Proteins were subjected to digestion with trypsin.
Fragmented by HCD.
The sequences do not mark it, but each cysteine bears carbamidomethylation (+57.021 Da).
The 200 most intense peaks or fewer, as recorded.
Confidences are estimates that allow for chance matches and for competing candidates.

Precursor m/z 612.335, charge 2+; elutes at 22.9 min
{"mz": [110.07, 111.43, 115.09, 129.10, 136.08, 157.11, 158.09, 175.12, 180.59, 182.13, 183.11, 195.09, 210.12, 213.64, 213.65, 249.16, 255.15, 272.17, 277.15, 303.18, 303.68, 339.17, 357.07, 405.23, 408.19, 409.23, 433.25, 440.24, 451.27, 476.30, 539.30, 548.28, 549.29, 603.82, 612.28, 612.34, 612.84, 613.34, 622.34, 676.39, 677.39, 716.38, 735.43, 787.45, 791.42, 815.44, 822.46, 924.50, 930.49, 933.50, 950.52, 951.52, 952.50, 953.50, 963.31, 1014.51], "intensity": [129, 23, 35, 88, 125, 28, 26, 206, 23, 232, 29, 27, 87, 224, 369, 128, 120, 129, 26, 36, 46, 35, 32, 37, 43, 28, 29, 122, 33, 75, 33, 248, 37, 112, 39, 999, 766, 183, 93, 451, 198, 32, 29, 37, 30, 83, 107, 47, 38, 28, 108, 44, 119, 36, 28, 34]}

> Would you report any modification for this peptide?
No reportable modification.

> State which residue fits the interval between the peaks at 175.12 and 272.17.
A gap of 97.05 fits proline (P), residue mass 97.05.

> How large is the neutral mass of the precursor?
The m/z less the proton mass (1.00728), all multiplied by 2, is 1222.655 Da.

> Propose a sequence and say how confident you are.
YLRDPAVHPR
Est. probability: 0.99

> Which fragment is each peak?
110.07 imm(H), 136.08 imm(Y), 157.11 y1-H2O, 158.09 y1-NH3, 175.12 y1, 249.16 a2, 255.15 y2-NH3, 272.17 y2, 277.15 b2, 405.23 PAVH internal, 409.23 y3, 433.25 b3, 548.28 b4, 549.29 b4 13C, 603.82 p-NH3^2, 612.34 p^2, 612.84 p^2 13C, 613.34 p^2 13C2, 676.39 y6, 677.39 y6 13C, 716.38 b6, 787.45 a7, 791.42 y7, 815.44 b7, 924.50 a8, 930.49 y8-NH3, 952.50 b8, 953.50 b8 13C

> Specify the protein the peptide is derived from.
Nucleoporin NUP188 (NUP188, Q5SRE5, Homo sapiens), residues 1669 to 1678.

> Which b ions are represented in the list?
b2, b3, b4, b6, b7 and b8.

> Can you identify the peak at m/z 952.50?
The peak at m/z 952.50 belongs to b8, i.e. the first 8 residues (YLRDPAVH), charge 1+.

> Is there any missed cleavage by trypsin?
The count is 1, after R3.